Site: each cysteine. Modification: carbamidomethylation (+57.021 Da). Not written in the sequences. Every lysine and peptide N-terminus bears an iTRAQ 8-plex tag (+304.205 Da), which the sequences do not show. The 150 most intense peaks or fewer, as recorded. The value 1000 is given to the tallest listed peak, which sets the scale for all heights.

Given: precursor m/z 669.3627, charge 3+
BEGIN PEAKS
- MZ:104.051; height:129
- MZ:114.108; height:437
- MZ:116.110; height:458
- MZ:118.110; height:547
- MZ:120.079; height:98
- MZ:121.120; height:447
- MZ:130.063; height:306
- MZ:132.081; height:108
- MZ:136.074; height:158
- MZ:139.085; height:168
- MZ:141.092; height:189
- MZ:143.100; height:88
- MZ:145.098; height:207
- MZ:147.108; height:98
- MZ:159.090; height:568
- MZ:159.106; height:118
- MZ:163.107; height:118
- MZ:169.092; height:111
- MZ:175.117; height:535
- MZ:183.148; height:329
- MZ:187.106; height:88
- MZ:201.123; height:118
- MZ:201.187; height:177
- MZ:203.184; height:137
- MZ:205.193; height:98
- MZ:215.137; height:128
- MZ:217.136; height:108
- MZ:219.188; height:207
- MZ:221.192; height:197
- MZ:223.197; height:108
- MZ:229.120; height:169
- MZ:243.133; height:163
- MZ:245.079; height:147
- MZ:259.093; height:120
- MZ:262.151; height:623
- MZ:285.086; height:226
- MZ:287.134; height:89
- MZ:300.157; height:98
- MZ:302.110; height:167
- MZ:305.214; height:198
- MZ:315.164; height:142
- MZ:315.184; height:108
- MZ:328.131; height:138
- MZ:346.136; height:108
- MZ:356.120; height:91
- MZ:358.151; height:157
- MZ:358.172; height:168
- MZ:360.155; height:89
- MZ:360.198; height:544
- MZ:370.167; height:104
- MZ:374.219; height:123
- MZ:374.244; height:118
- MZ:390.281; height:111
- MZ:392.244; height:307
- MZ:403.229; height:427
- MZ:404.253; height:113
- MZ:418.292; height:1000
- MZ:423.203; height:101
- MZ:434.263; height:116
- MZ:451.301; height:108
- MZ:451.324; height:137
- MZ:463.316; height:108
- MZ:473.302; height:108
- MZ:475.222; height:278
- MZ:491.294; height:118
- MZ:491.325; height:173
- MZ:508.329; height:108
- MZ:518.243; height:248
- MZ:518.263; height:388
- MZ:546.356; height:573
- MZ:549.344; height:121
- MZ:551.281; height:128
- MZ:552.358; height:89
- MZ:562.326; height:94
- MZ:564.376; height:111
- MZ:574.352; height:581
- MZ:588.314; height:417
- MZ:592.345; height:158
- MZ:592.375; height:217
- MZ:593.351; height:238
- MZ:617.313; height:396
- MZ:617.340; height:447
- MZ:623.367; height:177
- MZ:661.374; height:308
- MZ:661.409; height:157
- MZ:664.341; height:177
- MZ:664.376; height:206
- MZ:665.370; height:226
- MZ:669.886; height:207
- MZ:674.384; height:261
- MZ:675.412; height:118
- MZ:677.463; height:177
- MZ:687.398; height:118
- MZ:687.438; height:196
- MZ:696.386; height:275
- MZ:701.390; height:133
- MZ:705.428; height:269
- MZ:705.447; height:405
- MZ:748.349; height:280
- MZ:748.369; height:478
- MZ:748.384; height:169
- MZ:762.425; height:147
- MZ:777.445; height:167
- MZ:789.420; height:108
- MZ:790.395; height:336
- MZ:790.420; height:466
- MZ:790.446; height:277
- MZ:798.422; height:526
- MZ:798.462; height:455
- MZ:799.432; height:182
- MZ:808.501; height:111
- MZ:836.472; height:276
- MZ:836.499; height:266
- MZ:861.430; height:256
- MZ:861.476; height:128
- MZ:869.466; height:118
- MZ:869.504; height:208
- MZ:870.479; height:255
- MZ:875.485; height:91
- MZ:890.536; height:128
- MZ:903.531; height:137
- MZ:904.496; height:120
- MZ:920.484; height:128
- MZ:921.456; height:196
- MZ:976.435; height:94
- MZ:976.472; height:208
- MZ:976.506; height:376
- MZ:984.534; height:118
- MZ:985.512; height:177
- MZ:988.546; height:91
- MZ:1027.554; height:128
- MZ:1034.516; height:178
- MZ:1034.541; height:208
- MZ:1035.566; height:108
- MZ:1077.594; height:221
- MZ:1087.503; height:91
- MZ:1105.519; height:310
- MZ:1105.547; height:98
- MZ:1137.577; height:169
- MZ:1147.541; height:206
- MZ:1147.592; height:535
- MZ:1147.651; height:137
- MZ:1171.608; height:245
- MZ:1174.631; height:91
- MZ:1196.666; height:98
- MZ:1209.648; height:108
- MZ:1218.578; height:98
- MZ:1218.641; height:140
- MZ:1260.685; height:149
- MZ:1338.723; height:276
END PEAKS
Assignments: imm. M (104.051), tag reporter (114.108), tag reporter (116.110), tag reporter (118.110), tag reporter (121.120), imm. W (159.090), y1 (175.117), tag ion (305.214), y4 (360.198), b1 (392.244), a2 (463.316), b2-H2O (473.302), y5 (475.222), b3-H2O (574.352), y6 (588.314), b4-H2O (687.438), y7 (701.390), b4 (705.447), y8 (798.462), b5 (836.472), y9 (869.466), b7 (1137.577)
Call: SVTLMWDAPILDGGAR (0.99)
Modified residues: only the fixed ones
Molecular formula: C82[13C]7H144N23[15N]O26S
Monoisotopic mass: 2005.0610 Da
Precursor error: +2.6 ppm
Share of listed intensity explained: 23%
Bonds covered: 10 of 15
Protein match: Titin (TTN, A0ABI8A553)
Location: 30607-30622
Order not fixed by the main ion series: V2-L4, W6-D7, G13-A15

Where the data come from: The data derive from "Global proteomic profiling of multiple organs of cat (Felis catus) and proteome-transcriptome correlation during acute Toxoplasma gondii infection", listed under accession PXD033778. Taxonomy: Felis catus. Sample conditions: time: 7 days post-infection. The peptides result from digestion with trypsin. What were the spectra measured on? TripleTOF 5600.